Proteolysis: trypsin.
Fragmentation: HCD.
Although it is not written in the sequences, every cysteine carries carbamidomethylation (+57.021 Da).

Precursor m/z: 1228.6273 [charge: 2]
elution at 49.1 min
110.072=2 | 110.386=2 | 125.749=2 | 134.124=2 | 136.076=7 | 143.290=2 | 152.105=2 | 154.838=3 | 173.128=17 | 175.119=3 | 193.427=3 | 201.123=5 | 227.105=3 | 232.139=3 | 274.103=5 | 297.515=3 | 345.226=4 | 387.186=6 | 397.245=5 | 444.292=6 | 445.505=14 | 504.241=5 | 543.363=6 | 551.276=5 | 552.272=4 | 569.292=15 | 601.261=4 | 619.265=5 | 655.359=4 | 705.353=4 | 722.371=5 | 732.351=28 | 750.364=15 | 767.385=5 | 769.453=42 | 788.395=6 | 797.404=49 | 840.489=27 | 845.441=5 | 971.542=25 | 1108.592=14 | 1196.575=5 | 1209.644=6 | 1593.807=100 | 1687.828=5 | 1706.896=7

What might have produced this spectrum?
SLLTGDYIPGTETHMAPEVVLGR
Probability correct: 0.99

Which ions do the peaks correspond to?
175.12 (y1), 232.14 (y2), 345.23 (y3), 444.29 (y4), 543.36 (y5), 769.45 (y7), 840.49 (y8), 971.54 (y9), 1108.59 (y10), 1209.64 (y11), 1593.81 (y15), 797.40 (y15++), 1706.90 (y16), 201.12 (b2), 750.36 (b7), 1687.83 (b16), 788.40 (y15-H2O++), 397.25 (b4-H2O), 569.29 (b6-H2O), 732.35 (b7-H2O), 845.44 (b8-H2O), 173.13 (a2), 722.37 (a7), 274.10 (int(TGD)), 387.19 (int(LTGD)), 110.07 (immonium H), 136.08 (immonium Y)

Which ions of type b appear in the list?
b2, b7 and b16.

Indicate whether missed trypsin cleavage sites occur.
No.

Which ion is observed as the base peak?
The ion y15 gives the peak at m/z 1593.807; it corresponds to the last 15 residues (PGTETHMAPEVVLGR), charge 1+.